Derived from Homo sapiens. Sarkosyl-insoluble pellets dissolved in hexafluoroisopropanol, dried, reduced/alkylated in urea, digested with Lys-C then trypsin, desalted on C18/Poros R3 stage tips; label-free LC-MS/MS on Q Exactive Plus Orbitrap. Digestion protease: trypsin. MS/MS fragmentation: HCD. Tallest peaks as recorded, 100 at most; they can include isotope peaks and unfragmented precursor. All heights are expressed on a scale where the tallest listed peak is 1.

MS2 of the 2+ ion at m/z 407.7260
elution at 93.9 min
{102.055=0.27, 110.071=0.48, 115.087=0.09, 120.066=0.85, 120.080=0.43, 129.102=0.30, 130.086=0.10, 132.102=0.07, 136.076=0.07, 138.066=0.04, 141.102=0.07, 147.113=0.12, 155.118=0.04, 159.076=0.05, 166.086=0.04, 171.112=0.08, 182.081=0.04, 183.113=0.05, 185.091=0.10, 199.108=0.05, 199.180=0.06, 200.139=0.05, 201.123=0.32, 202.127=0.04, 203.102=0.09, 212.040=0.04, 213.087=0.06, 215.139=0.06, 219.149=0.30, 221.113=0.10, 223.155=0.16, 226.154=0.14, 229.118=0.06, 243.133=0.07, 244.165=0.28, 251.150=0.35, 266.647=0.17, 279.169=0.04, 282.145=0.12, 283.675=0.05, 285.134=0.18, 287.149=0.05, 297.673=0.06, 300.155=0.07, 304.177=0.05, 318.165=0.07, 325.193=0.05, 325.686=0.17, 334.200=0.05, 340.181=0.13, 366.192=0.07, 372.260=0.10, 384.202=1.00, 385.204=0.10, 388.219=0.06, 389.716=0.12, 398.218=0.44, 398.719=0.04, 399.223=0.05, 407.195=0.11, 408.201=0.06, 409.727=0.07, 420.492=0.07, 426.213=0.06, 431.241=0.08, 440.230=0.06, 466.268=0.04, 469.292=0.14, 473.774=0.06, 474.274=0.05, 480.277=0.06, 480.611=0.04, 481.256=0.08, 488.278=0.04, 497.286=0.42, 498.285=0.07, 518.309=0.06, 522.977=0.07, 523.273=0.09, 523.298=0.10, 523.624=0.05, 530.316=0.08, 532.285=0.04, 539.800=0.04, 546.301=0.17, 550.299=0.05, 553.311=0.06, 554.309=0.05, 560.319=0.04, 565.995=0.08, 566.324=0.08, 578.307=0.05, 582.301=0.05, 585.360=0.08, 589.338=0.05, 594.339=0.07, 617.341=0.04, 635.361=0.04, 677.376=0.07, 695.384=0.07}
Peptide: VFHLPTT
Assignment confidence: 95%
Calculated mass: 813.4385 Da
Precursor error: -1.3 ppm
Matched intensity: 44%
Backbone bonds with an ion: 4 of 6
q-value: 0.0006
Protein's organism: Homo sapiens
Order not fixed by the main ion series: V1-H3
Fragment annotation:
384.20 → b(3)
120.07 → y(1)
110.07 → immonium H
398.22 → int. FHL
120.08 → immonium F
497.29 → b(4)
219.15 → a(2)
102.06 → y(1)-H2O
469.29 → a(4)
221.11 → y(2)
385.20 → b(3) 13C
203.10 → y(2)-H2O
594.34 → b(5)
318.17 → y(3)
366.19 → b(3)-H2O
300.16 → y(3)-H2O
498.29 → b(4) 13C
695.38 → b(6)
677.38 → b(6)-H2O
297.67 → b(5)++
550.30 → y(5)-H2O
399.22 → int. FHL 13C